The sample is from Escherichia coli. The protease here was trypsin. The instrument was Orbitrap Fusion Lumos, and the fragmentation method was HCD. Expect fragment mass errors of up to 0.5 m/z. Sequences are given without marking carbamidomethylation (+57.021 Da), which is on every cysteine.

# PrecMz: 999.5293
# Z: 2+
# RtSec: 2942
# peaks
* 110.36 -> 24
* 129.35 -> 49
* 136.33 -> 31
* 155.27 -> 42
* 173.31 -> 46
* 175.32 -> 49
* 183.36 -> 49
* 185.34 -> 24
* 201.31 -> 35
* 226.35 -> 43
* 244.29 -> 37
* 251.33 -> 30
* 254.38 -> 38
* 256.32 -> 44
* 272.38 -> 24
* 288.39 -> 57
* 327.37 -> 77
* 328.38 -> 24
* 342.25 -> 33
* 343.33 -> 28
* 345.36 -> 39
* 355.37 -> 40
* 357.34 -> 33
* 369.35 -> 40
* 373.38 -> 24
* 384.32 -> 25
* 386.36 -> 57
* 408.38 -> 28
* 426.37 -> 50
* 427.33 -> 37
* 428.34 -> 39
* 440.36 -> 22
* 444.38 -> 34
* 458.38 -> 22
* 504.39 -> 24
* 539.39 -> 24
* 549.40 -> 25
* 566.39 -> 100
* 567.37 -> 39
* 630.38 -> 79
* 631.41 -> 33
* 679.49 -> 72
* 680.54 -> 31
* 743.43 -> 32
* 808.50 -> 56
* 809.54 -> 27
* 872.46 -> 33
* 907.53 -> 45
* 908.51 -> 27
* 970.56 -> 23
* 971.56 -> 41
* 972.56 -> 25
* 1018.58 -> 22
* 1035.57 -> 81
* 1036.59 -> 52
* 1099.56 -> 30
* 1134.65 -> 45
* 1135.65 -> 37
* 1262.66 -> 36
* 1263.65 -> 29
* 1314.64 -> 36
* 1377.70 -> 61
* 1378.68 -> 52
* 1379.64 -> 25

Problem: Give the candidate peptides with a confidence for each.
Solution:
#1 VTATAIDQVQVELPM(ox)PNR (confidence 90%)

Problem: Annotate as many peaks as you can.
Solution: 173.31 -> a(2), 175.32 -> y(1), 201.31 -> b(2), 244.29 -> a(3), 272.38 -> b(3), 355.37 -> b(4)-H2O, 373.38 -> b(4), 386.36 -> y(3), 426.37 -> b(5)-H2O, 444.38 -> b(5), 539.39 -> b(6)-H2O, 630.38 -> y(5), 631.41 -> y(5) isotope, 743.43 -> y(6), 872.46 -> y(7), 971.56 -> y(8), 972.56 -> y(8) isotope, 1099.56 -> y(9)

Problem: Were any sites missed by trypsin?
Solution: The peptide contains none.

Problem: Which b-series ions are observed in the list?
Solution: b2, b3, b4 and b5.

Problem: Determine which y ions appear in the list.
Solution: y1, y3, y5, y6, y7, y8 and y9.

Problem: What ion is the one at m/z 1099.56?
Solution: That peak, m/z 1099.56, is y(9): the last 9 residues (QVELPMPNR), charge 1+.